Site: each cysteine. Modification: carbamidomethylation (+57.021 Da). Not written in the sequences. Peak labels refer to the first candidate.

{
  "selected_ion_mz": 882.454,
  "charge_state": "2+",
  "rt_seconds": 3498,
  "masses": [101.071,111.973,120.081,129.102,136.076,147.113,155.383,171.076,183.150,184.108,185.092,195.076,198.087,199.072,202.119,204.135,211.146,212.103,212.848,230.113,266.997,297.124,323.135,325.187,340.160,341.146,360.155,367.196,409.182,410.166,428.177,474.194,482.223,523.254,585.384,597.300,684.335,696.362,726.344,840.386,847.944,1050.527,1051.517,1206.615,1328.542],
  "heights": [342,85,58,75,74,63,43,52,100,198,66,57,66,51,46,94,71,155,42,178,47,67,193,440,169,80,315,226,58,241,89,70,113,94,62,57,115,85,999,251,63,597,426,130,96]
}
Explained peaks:
147.113: y(1)
204.135: y(2)
367.196: y(3)
482.223: y(4)
726.344: y(6)
840.386: y(7)
1050.527: y(9)
1206.615: y(11)
230.113: b(2)
129.102: y(1)-H2O
212.103: b(2)-H2O
340.160: b(3)-H2O
341.146: b(3)-NH3
428.177: b(4)-NH3
597.300: b(6)-H2O
696.362: b(7)-H2O
101.071: a(1)
202.119: a(2)
183.150: int. PI-CO
211.146: int. PI
325.187: int. PIN
360.155: int. PFD
474.194: int. NPFD
684.335: int. PINPFD
120.081: Imm-F
136.076: Imm-Y
Peptide candidates:
1. QTQSLGVPINPFDYGK, high, 99%
Share of listed intensity explained: 71%; Protein: ABC-2 type transporter transmembrane domain-containing protein (TPE_0789, S5ZT38); Residues whose order the peaks leave open: Q1-T2, Q3-L5, G6-V7, P8-I9, P11-F12

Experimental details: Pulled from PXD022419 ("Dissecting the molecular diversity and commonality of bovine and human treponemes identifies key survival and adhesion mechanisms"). Recorded for this sample: organism: Treponema pedis; material: cell pellet. Digestion of the proteins employed trypsin. These spectra were measured on Q Exactive.